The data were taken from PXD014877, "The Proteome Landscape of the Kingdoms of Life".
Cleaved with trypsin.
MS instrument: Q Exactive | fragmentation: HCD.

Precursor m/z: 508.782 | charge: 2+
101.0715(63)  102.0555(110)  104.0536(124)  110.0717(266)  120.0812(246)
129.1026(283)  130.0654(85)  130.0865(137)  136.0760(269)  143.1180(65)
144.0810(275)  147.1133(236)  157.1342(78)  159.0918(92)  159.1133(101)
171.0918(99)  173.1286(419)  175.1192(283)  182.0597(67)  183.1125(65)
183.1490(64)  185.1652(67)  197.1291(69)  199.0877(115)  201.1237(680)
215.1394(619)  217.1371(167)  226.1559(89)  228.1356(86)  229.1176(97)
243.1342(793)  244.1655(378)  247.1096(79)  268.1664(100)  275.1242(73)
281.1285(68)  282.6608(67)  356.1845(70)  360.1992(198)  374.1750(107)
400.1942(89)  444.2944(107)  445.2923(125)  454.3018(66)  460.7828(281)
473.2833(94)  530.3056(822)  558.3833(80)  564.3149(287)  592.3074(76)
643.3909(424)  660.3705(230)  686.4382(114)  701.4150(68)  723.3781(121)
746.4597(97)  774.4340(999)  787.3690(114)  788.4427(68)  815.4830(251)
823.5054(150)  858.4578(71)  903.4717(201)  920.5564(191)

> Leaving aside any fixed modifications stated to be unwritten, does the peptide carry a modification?
No.

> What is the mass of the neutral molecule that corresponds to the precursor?
In daltons, 1015.549, from (m/z − 1.00728) × 2.

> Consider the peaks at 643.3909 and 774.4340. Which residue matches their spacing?
The peaks are 131.0431 apart, matching methionine (M) with residue mass 131.0405.

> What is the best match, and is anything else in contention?
LEMLGIGQR
Reliability: confident
Also possible: none

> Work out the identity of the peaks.
y7+	774.4340
y5+	530.3056
b2+	243.1342
a2+	215.1394
y6+	643.3909
y1+	175.1192
y8+	903.4717
y3+	360.1992
immonium M	104.0536
immonium E	102.0555
b3+	374.1750
y4+	473.2833
int(GIG)	228.1356
immonium Q	101.0715

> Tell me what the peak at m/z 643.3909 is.
That peak, m/z 643.3909, is y6+: the last 6 residues (LGIGQR), charge 1+.

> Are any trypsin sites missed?
Zero.

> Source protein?
Methionine adenosyltransferase 2 subunit beta (MAT2B, A0A8V0Y736, Gallus gallus), residues 326 to 334.